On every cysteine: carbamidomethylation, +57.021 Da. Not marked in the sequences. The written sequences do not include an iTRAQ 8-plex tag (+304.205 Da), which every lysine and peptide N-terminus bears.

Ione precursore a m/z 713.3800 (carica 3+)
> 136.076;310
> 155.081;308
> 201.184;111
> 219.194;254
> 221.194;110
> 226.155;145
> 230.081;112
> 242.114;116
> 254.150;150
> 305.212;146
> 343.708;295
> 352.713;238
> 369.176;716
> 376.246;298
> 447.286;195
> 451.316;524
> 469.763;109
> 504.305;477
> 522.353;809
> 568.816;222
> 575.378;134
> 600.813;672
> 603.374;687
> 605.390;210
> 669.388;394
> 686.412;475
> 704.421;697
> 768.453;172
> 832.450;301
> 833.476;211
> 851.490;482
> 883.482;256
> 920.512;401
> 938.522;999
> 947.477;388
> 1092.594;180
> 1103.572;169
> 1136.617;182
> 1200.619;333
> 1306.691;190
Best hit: AAGVTFSPGVDYM[+15.9949]AK
Chance of being right: 99%
Not ruled out: none found
Modified residues: oxidation on M13
Molecular formula: C82[13C]14H152N22[15N]2O28S
Intensity explained: 90%
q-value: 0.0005
Observed mass: 2137.118 Da
Residues the ladder does not order: none
Fragment assignments:
136.076 → immonium Y
155.081 → internal PG
242.114 → internal SPG
254.150 → internal PGV
305.212 → whole tag
369.176 → internal PGVD
376.246 → b1
447.286 → b2
451.316 → y1
504.305 → b3
522.353 → y2
568.816 → y8-64^2
575.378 → a4
600.813 → y8^2
603.374 → b4
605.390 → y3-64
669.388 → y3
686.412 → b5-18
704.421 → b5
768.453 → y4-64
832.450 → y4
833.476 → b6-18
851.490 → b6
883.482 → y5-64
920.512 → b7-18
938.522 → b7
947.477 → y5
1092.594 → b9
1103.572 → y7
1136.617 → y8-64
1200.619 → y8
1306.691 → b11

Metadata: The sample is from Phaeodactylum tricornutum. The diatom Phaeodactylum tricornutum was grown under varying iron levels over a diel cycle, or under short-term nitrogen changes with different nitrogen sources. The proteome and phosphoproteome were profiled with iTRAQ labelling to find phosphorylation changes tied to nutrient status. Sample conditions: material: cells. The digest was prepared with trypsin. MS instrument: LTQ Orbitrap Velos.